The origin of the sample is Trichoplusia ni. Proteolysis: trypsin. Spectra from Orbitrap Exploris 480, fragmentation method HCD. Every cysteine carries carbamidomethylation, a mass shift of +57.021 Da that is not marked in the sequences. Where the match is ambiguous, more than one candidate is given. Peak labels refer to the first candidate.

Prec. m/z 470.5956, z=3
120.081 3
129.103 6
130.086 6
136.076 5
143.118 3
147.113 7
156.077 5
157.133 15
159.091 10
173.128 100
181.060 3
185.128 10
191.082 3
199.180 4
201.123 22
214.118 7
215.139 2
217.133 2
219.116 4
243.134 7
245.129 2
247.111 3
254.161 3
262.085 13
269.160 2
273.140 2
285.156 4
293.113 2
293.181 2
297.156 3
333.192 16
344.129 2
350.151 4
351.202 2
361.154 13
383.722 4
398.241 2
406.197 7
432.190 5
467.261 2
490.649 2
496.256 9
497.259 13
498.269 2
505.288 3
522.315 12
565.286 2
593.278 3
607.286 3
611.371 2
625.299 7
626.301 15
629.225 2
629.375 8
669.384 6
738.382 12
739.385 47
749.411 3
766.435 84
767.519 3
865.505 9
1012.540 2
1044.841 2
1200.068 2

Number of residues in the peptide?
12 residues.

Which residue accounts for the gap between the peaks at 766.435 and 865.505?
The separation is 99.070, consistent with valine (V) at residue mass 99.068.

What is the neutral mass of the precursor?
Evaluating 3 × (m/z − 1.00728) gives 1408.765 Da.

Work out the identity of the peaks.
156.077 = y1 +H, 269.160 = y2 +L, 522.315 = y4 +PR, 669.384 = y5 +F, 766.435 = y6 +P, 383.722 = y6^2, 865.505 = y7 +V, 1012.540 = y8 +M(ox), 185.128 = b2 +LA, 398.241 = b4 +VN, 505.288 = y4-NH3, 749.411 = y6-NH3, 157.133 = a2, 285.156 = int. AVN, 361.154 = int. VNM(ox), 432.190 = int. AVNM(ox), 120.081 = immonium F

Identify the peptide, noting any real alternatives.
LAVNM(ox)VPFPRLH - 0.99

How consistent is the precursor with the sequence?
Calculated m/z 470.5956 implies an error of 0.0 ppm.

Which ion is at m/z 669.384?
Assignment for m/z 669.384: y5, i.e. the last 5 residues (FPRLH), charge 1+.

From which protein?
Tubulin beta chain (LOC113494447, A0A7E5VJS6), residues 259 to 270; the same sequence is also encoded elsewhere (other genes: 10).

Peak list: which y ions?
y1, y2, y4, y5, y6, y7 and y8.